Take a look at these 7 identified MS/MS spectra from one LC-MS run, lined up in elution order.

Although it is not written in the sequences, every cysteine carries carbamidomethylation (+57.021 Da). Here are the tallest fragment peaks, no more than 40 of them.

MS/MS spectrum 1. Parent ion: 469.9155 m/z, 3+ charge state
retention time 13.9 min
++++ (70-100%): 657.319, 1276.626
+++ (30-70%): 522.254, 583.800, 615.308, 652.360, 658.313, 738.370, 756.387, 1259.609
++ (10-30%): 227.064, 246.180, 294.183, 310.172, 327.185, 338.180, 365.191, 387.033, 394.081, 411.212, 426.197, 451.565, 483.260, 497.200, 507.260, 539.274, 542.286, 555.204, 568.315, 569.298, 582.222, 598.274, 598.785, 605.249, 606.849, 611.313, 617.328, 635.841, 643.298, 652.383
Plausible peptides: {"IQKGDDVIQYTK": 0.90}
Calculated mass: 1406.7405 Da; Intensity explained: 40%; Backbone bonds with an ion: 6 of 11; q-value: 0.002; Neutral mass: 1406.725 Da; Stretches of unproven order: I1-Q2, K3-D5, Y10-K12
Identified fragments:
411.212,y(3) +YTK
539.274,y(4) +Q
652.360,y(5) +I
583.800,y(10)++
542.286,b(5)
657.319,b(6) +D
756.387,b(7) +V
522.254,y(4)-NH3
1276.626,y(11)-H2O
738.370,b(7)-H2O

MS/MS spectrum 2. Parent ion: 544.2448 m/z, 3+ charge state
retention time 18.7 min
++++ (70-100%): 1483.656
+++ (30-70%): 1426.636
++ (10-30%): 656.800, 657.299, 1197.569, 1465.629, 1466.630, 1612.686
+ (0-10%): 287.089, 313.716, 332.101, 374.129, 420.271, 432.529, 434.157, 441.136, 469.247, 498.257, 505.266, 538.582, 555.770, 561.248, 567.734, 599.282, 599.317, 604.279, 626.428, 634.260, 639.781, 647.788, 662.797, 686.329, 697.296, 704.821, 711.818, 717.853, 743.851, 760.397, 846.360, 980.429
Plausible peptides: {"FGNDSDEYREISAK": 0.90}
Calculated mass: 1629.7271 Da; Intensity explained: 62%; Backbone bonds with an ion: 6 of 13; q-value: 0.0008; Neutral mass: 1629.713 Da; Stretches of unproven order: E7-K14
Identified fragments:
498.257,y(8)++
555.770,y(9)++ +D
1197.569,y(10) +S
599.282,y(10)++
656.800,y(11)++ +D
1426.636,y(12) +N
1483.656,y(13) +G
647.788,y(11)-H2O++
704.821,y(12)-H2O++
374.129,internal GNDS
657.299,y(11)++ iso1

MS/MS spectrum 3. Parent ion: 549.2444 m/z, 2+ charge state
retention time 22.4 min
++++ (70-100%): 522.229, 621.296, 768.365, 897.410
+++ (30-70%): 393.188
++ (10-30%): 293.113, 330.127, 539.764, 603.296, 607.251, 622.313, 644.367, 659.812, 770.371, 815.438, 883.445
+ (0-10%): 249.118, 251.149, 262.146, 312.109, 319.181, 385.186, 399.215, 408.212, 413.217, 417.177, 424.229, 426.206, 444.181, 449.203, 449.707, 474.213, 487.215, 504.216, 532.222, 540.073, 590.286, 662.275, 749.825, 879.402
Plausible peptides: {"AEEFVEMSR": 0.99}
Calculated mass: 1096.4859 Da; Intensity explained: 61%; Backbone bonds with an ion: 6 of 8; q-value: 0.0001; Neutral mass: 1096.474 Da; Stretches of unproven order: A1-E2, S8-R9
Identified fragments:
262.146,y(2) +SR
393.188,y(3) +M
522.229,y(4) +E
621.296,y(5) +V
768.365,y(6) +F
897.410,y(7) +E
449.203,y(7)++
330.127,b(3) +AEE
504.216,y(4)-H2O
879.402,y(7)-H2O
449.707,y(7)++ iso1

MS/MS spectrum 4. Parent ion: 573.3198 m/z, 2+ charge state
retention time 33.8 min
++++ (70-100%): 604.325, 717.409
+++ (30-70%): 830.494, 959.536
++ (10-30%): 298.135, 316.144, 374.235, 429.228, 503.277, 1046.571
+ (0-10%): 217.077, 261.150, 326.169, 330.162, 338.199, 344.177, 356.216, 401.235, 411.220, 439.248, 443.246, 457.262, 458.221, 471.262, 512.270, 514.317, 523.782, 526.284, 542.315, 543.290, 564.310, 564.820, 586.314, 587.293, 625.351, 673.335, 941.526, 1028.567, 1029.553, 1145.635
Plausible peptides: {"VSEIITELNK": 0.99}
Calculated mass: 1144.6340 Da; Intensity explained: 95%; Backbone bonds with an ion: 8 of 9; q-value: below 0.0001; Neutral mass: 1144.625 Da; Stretches of unproven order: N9-K10
Identified fragments:
261.150,y(2) +NK
374.235,y(3) +L
503.277,y(4) +E
604.325,y(5) +T
717.409,y(6) +I
830.494,y(7) +I
959.536,y(8) +E
1046.571,y(9) +S
523.782,y(9)++
316.144,b(3) +VSE
429.228,b(4) +I
542.315,b(5) +I
586.314,y(5)-H2O
587.293,y(5)-NH3
941.526,y(8)-H2O
471.262,y(8)-H2O++
1028.567,y(9)-H2O
1029.553,y(9)-NH3
298.135,b(3)-H2O
411.220,b(4)-H2O
625.351,b(6)-H2O
401.235,a(4)
514.317,a(5)
564.310,p-H2O++
1145.635,p
326.169,internal ITE-H2O
330.162,internal SEI
344.177,internal ITE
356.216,internal EII
443.246,internal SEII
457.262,internal EIIT
458.221,internal TELN

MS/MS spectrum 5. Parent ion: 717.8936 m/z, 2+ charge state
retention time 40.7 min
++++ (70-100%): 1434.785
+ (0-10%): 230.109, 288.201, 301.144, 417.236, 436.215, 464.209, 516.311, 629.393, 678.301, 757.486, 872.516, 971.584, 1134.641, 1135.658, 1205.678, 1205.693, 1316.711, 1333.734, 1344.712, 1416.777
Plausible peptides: {"TQGYIDKLVELR": 0.99}
Calculated mass: 1433.7878 Da; Intensity explained: 78%; Backbone bonds with an ion: 7 of 11; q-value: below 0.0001; Neutral mass: 1433.773 Da; Stretches of unproven order: G3-I5, V9-E10, L11-R12
Identified fragments:
288.201,y(2) +LR
516.311,y(4) +VE
629.393,y(5) +L
757.486,y(6) +K
872.516,y(7) +D
1205.693,y(10) +GYI
1333.734,y(11) +Q
230.109,b(2) +TQ
678.301,b(6)
1316.711,y(11)-NH3
1434.785,p

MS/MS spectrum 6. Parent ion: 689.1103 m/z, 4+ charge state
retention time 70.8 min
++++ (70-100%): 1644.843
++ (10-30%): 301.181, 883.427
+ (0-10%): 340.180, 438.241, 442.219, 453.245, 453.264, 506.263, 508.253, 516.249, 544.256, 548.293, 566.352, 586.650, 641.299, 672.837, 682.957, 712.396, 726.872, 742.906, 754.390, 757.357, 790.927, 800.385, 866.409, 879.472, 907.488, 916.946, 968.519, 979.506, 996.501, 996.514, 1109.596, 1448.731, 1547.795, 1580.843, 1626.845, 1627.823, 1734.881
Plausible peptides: {"VGNCLPLELIPVGTM(ox)VHNIELHPGK": 0.90}
Calculated mass: 2752.4404 Da; Intensity explained: 77%; Backbone bonds with an ion: 10 of 24; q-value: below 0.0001; Neutral mass: 2752.412 Da; Stretches of unproven order: V1-L5, G13-H17, N18-L21, H22-K25
Identified fragments:
438.241,y(4)
907.488,y(8)
1448.731,y(13)
1547.795,y(14) +V
1644.843,y(15) +P
879.472,y(16)++ +I
586.650,y(16)+++
544.256,b(5)
641.299,b(6) +P
754.390,b(7) +L
883.427,b(8) +E
996.514,b(9) +L
1109.596,b(10) +I
1580.843,y(15)-CH4SO
1626.845,y(15)-H2O
1627.823,y(15)-NH3
866.409,b(8)-NH3
979.506,b(9)-NH3
968.519,a(9)
566.352,internal PLELI

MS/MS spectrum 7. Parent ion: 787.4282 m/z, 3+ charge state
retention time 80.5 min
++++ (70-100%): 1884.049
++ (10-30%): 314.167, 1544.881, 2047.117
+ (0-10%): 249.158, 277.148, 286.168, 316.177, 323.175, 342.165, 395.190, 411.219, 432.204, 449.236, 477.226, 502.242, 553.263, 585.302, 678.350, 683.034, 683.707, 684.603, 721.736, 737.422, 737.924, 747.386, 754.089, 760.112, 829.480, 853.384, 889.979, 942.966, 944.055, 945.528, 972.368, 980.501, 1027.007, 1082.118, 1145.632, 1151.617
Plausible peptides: {"AELYPEIAPNTVNNFISLVKK": 0.90}
Calculated mass: 2359.2787 Da; Intensity explained: 73%; Backbone bonds with an ion: 5 of 20; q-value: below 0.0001; Neutral mass: 2359.263 Da; Stretches of unproven order: A1-L3, P5-E6, P9-K21
Identified fragments:
737.422,y(13)++
1544.881,y(14) +A
829.480,y(15)++ +I
1884.049,y(17) +PE
2047.117,y(18) +Y
314.167,b(3) +AEL
477.226,b(4) +Y
449.236,a(4)
411.219,internal PEIA

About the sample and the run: The protease here was trypsin.